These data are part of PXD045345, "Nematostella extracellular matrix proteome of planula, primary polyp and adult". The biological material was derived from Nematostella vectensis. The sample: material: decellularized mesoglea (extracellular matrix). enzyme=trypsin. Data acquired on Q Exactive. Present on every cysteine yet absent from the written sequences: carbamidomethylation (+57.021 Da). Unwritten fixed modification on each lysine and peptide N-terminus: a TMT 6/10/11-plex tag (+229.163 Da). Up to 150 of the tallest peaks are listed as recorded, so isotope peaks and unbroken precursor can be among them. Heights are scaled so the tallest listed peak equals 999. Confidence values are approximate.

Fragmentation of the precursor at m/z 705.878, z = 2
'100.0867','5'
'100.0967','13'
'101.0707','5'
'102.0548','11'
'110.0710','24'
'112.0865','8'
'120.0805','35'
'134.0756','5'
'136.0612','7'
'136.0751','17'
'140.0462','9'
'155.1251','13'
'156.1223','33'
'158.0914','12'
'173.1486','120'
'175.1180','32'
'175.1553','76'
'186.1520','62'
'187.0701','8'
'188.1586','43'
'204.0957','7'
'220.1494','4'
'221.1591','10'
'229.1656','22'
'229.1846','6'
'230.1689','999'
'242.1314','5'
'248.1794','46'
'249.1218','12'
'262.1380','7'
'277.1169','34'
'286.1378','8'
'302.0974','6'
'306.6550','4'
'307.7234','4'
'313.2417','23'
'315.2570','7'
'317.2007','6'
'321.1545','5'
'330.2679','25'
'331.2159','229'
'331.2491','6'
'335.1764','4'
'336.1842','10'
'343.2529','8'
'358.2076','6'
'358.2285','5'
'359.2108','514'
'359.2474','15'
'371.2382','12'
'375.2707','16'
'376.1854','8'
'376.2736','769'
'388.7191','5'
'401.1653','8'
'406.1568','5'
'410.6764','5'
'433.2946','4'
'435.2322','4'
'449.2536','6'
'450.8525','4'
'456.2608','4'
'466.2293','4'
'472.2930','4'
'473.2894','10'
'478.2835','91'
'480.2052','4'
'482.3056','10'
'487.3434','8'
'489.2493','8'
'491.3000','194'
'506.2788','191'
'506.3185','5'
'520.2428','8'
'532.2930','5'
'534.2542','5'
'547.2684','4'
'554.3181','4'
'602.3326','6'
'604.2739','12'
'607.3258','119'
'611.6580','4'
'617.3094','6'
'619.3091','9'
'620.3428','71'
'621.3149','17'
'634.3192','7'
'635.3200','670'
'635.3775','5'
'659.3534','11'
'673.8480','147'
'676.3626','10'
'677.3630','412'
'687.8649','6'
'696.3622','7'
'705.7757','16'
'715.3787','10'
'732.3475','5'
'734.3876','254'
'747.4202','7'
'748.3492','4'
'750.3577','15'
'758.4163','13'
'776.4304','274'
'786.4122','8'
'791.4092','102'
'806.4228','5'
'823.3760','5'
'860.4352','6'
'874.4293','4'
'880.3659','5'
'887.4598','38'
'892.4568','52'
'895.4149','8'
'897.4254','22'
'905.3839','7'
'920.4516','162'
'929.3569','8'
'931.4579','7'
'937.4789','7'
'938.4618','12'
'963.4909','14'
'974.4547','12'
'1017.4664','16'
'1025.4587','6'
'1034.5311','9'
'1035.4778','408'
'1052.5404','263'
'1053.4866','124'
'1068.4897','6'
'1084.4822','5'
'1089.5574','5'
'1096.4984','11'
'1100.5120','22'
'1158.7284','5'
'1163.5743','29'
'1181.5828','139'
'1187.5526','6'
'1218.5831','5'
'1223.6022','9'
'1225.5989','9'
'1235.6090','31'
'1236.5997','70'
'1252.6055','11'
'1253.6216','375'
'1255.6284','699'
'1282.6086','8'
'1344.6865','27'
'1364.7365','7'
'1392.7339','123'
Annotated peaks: whole tag 230.1689, y1 376.2736, b3 635.3200, b1 359.2108, y4 677.3630, b7 1035.4778, y5 776.4304, y7 1052.5404, b4 734.3876, a1 331.2159, y2 491.3000, b2 506.2788, b6 920.4516, a3 607.3258, b5 791.4092, a2 478.2835, y3 620.3428, a6 892.4568, y6-18 887.4598, immonium F 120.0805, int. FE 277.1169, b7-18 1017.4664, y1-17 359.2474, y5-18 758.4163, int. FE-28 249.1218, y4-18 659.3534, immonium E 102.0548, y2-18 473.2894, y7-18 1034.5311, int. GE 187.0701, int. FEV 376.1854, int. VGED 401.1653, int. EVG 286.1378, b3-18 617.3094, y3-18 602.3326, int. GED 302.0974, y5^2+ 388.7191
Call: EFEVGEDK
ID confidence: 99%
Theoretical neutral mass: 1409.7444 Da | Share of listed intensity explained: 67% | Measured neutral mass: 1409.741 Da